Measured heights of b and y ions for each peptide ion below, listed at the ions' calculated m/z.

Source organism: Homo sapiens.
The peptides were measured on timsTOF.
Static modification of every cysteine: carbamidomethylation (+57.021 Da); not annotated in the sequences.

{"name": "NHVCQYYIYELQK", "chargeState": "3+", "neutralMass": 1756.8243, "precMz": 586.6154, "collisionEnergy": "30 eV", "mzs": [252.109, 275.171, 351.178, 388.255, 397.226, 511.208, 517.298, 639.267, 680.361, 793.445, 802.330, 956.509, 965.393, 1078.478, 1370.583], "intensities": [0.46, 0.51, 0.23, 0.18, 0.46, 0.51, 0.59, 0.44, 1.00, 0.51, 0.47, 0.32, 0.21, 0.21, 0.04], "annotation": ["b2", "y2", "b3", "y3", "y6^2+", "b4", "y4", "b5", "y5", "y6", "b6", "y7", "b7", "b8", "b10"]}

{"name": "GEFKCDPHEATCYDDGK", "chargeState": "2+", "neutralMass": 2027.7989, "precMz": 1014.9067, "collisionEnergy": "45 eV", "mzs": [319.161, 597.251, 737.292, 757.282, 929.367, 1292.521], "intensities": [1.00, 0.64, 0.58, 0.55, 0.77, 0.67], "annotation": ["y3", "y5", "b6", "y6", "y8", "y11"]}

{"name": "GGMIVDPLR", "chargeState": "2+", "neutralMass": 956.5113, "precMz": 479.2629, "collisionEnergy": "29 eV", "mzs": [246.091, 288.203, 385.256, 458.243, 500.283, 599.351, 712.435], "intensities": [0.39, 0.51, 0.95, 0.31, 0.55, 0.28, 1.00], "annotation": ["b3", "y2", "y3", "b5", "y4", "y5", "y6"]}

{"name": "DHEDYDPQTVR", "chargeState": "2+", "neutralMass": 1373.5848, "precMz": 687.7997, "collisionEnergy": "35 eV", "mzs": [253.093, 375.235, 382.136, 497.163, 503.294, 600.346, 660.226, 715.373, 775.253, 878.437, 993.464, 1000.364, 1122.506, 1200.480], "intensities": [0.34, 0.19, 0.48, 0.44, 0.11, 1.00, 0.19, 0.15, 0.41, 0.45, 0.50, 0.06, 0.40, 0.16], "annotation": ["b2", "y3", "b3", "b4", "y4", "y5", "b5", "y6", "b6", "y7", "y8", "b8", "y9", "b10"]}

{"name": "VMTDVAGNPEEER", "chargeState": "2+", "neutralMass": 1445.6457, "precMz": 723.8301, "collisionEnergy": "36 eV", "mzs": [433.204, 447.191, 546.259, 617.296, 659.299, 674.318, 773.342, 788.361, 830.364, 901.401, 1000.469, 1115.496, 1216.544], "intensities": [0.95, 0.86, 0.40, 0.59, 0.87, 0.26, 0.22, 0.76, 0.63, 1.00, 0.55, 0.56, 0.73], "annotation": ["y3", "b4", "b5", "b6", "y5", "b7", "y6", "b8", "y7", "y8", "y9", "y10", "y11"]}

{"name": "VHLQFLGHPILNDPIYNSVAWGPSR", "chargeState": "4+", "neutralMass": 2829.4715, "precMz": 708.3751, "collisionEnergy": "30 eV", "mzs": [337.174, 416.225, 466.759, 571.827, 602.305, 673.342, 738.430, 742.904, 772.410, 847.972, 859.442, 973.485, 1136.548], "intensities": [1.00, 0.31, 0.77, 0.42, 0.72, 0.28, 0.35, 0.46, 0.55, 0.58, 0.20, 0.55, 0.60], "annotation": ["y6^2+", "y4", "b8^2+", "b10^2+", "y5", "y6", "b6", "b13^2+", "y7", "b15^2+", "y8", "y9", "y10"]}

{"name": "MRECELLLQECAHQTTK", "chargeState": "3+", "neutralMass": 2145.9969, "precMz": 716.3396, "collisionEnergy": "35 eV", "mzs": [307.666, 410.178, 466.720, 477.267, 487.722, 577.222, 608.293, 614.326, 706.265, 819.349, 845.393, 932.433, 974.436, 1045.517, 1102.495, 1215.579], "intensities": [0.71, 0.72, 0.61, 0.15, 1.00, 0.34, 0.23, 0.68, 0.59, 0.63, 0.16, 0.79, 0.26, 0.32, 0.35, 0.39], "annotation": ["y5^2+", "b6^2+", "b7^2+", "y4", "y8^2+", "b4", "y10^2+", "y5", "b5", "b6", "y7", "b7", "y8", "b8", "y9", "y10"]}

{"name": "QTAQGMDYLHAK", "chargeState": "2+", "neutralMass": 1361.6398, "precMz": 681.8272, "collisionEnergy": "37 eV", "mzs": [301.151, 355.209, 429.209, 468.293, 617.271, 631.356, 746.383, 877.424, 934.445, 1133.541], "intensities": [0.81, 0.72, 0.25, 0.11, 0.75, 0.22, 1.00, 0.60, 0.92, 0.65], "annotation": ["b3", "y3", "b4", "y4", "b6", "y5", "y6", "y7", "y8", "y10"]}